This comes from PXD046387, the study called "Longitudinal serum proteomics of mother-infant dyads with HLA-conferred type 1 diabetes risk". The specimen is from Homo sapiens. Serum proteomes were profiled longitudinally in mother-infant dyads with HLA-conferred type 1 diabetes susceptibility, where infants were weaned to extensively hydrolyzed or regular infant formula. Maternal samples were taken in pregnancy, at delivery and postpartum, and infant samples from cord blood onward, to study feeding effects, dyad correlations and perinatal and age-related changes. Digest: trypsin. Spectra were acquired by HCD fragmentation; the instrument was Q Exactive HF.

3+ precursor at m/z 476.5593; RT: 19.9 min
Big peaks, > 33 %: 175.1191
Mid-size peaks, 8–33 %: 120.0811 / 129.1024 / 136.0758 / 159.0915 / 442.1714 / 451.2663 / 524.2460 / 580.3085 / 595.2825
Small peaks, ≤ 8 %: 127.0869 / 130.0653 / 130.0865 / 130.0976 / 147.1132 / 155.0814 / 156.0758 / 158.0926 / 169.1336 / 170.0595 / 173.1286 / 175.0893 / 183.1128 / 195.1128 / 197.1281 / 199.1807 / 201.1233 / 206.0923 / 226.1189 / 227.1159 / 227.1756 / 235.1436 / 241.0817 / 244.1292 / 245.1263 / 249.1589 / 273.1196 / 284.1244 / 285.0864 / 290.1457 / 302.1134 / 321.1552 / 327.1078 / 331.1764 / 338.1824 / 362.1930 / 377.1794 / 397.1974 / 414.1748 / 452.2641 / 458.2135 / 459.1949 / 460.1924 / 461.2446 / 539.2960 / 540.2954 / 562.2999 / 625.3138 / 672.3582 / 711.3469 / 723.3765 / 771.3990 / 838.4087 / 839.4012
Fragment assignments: y(1) +R at 175.12, y(2) +Y at 338.18, y(3) +L at 451.27, y(4) +E at 580.31, y(5) +M at 711.35, b(2) +KW(ox) at 331.18, y(1)-NH3 at 158.09, y(2)-NH3 at 321.16, y(4)-H2O at 562.30, Y immonium at 136.08, W immonium at 159.09
Call: KW(ox)QEEMELYR
Confidence in the match: 0.75
Neutral mass: 1426.656 Da